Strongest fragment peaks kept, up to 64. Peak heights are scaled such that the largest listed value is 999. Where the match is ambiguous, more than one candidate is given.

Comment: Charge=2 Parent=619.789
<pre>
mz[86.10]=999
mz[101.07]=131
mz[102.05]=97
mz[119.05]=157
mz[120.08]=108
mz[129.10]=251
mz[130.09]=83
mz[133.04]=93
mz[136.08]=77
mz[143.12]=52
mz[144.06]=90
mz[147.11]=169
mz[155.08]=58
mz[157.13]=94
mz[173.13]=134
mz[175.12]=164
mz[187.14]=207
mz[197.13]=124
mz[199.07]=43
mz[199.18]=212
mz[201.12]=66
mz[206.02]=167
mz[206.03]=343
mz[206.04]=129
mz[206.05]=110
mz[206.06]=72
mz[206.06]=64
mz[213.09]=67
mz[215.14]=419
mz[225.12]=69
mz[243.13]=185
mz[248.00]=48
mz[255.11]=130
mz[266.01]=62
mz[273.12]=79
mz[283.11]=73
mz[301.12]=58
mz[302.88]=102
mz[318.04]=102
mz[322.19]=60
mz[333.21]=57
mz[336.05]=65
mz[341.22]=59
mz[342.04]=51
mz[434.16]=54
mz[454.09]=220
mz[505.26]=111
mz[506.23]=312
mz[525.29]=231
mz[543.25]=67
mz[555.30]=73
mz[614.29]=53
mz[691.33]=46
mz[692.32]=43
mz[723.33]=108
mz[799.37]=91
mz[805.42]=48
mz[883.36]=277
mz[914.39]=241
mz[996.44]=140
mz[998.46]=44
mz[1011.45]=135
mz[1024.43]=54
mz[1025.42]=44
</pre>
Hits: {"ELIC[+57.0215]W[+31.9898]GDSVK": 0.90}
Protein's organism: Mus musculus | Measured neutral mass: 1237.563 Da | Order not shown by the fragments: E1-L2, G6-D7, S8-V9
Assigned peaks: [(147.11, "y1"), (333.21, "y3"), (505.26, "y5"), (723.33, "y6"), (883.36, "y7"), (996.44, "y8"), (243.13, "b2"), (129.10, "y1-H2O"), (130.09, "y1-NH3"), (225.12, "b2-H2O"), (102.05, "a1"), (215.14, "a2"), (86.10, "imm(L/I)"), (133.04, "imm(C(cam))")]

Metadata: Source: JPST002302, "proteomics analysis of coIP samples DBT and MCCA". Species: Mus musculus. The sample: genotype: wild type; treatment: anti-DBT antibody pull-down. Proteolysis was carried out with trypsin. Instrument used: Q Exactive. Fragmentation used: HCD.